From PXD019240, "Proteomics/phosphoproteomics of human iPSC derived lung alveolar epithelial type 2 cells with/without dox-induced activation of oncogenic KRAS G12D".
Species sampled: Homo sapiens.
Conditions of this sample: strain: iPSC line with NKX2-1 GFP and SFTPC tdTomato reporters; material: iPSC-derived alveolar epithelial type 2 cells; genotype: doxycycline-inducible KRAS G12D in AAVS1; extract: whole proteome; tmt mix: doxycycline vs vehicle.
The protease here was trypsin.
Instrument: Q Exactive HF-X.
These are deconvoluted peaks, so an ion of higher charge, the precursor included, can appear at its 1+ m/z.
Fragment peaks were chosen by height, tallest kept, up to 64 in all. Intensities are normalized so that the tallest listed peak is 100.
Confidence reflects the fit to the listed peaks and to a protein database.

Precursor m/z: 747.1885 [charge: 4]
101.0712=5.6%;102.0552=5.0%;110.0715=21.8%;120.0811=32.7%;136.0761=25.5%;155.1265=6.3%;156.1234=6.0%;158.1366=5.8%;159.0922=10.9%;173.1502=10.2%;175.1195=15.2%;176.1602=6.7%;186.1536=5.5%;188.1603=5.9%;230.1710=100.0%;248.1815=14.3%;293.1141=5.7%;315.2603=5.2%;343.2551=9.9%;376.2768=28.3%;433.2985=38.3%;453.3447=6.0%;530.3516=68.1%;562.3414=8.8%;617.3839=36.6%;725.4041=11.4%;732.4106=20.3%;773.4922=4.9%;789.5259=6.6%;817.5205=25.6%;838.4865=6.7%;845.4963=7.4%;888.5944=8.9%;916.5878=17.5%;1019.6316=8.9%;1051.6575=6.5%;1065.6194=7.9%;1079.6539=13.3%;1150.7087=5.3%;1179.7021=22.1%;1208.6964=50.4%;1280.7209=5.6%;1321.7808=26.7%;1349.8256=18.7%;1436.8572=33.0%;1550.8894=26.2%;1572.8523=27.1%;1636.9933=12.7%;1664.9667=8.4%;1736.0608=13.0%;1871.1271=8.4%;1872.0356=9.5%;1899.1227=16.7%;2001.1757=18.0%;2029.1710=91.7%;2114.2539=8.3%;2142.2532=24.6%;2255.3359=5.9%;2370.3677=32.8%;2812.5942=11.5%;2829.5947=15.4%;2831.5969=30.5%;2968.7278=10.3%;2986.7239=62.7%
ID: (+229.16)-LYEGK(+229.16)TK(+229.16)EVYELLDSPGK(+229.16) (prob. 99%)
Matched intensity: 32%; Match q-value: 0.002; Protein match: Bifunctional phosphoribosylaminoimidazole carboxylase/phosphoribosylaminoimidazole succinocarboxamide synthetase (PAICS, P22234); Residues: 13-30; Species: Homo sapiens; Observed mass: 2984.725 Da; Residues whose order the peaks leave open: Y2-E8, E11-L12
Ions assigned: {"Imm-E": 102.0552, "Imm-Y": 136.0761, "tag ion": 230.1710, "a1": 315.2603, "b1": 343.2551, "y1": 376.2768, "y2": 433.2985, "y3": 530.3516, "y4": 617.3839, "y5": 732.4106, "y6": 845.4963, "b8": 1636.9933, "b9": 1736.0608, "a10": 1871.1271, "b10": 1899.1227}